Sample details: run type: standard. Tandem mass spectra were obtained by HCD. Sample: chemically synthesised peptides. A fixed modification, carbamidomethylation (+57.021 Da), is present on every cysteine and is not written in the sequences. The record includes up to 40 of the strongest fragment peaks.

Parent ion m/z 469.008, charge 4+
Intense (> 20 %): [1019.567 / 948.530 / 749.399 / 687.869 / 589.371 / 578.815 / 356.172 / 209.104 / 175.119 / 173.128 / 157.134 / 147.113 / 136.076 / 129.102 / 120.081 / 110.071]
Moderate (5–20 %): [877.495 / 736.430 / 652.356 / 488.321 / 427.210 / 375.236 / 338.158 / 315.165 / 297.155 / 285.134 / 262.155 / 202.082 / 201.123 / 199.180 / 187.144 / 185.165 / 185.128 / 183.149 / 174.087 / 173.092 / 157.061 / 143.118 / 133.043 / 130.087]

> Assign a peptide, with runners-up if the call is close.
AINSIAFHAAKCTLISR (0.99)

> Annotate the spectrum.
110.071 immonium H
120.081 immonium F
133.043 immonium C(cam)
157.134 a2
173.128 int SI-28
174.087 int NS-28
175.119 y1
185.128 b2
201.123 int SI
202.082 int NS
209.104 int HA
262.155 y2
285.134 int FH
297.155 int INS-18
315.165 int INS
356.172 int AFH
375.236 y3
427.210 int AFHA
488.321 y4
578.815 y10(2+)
589.371 y5
652.356 y11(2+)
687.869 y12(2+)
749.399 y6
877.495 y7
948.530 y8
1019.567 y9